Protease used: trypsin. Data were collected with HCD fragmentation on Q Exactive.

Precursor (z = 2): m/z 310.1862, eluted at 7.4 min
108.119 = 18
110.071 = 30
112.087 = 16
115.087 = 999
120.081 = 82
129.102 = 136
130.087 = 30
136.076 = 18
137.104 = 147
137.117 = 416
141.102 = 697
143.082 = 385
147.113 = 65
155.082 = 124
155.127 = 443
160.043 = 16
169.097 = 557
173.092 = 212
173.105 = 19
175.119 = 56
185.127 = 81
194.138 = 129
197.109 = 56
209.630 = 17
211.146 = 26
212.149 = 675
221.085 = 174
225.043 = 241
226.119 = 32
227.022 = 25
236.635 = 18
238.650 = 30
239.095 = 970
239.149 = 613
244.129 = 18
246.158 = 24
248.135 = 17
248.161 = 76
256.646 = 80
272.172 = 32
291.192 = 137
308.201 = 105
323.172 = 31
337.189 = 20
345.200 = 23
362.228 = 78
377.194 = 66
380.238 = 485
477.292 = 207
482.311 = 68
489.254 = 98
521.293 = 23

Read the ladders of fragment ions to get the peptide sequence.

The precursor at m/z 310.1862, charge 2+, has a neutral mass of 618.358 Da.

y ladder as read from the C-terminus, with water plus a proton (19.018) as the base:
y1 155.127: +136.109 = K(+8.01)
y2 212.149: +57.022 = G
y4 380.238: +168.089 = a gap that could be A + P
y5 477.292: +97.054 = P
MH+ exceeds the last y ion by 142.07, corresponding to maybe A + A

What the steps support is <142.07>P<168.089>GK[Label:13C(6)15N(2)]; they leave the rest open.

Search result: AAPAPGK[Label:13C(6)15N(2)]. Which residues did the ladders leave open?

The gap of 142.07 is AA, calculated 142.074.
The gap of 168.089 is AP, calculated 168.090.
The peptide's calculated mass is 618.358 Da.

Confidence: 0.90
Identified fragments: 115.087 (a2) | 137.117 (y1-H2O) | 141.102 (int AP-CO) | 143.082 (b2) | 155.082 (int PG) | 155.127 (y1) | 169.097 (int AP) | 194.138 (y2-H2O) | 212.149 (y2) | 226.119 (int APG) | 239.149 (y5 2+) | 291.192 (y3-H2O) | 323.172 (int PAPG) | 337.189 (int APAP) | 362.228 (y4-H2O) | 380.238 (y4) | 477.292 (y5)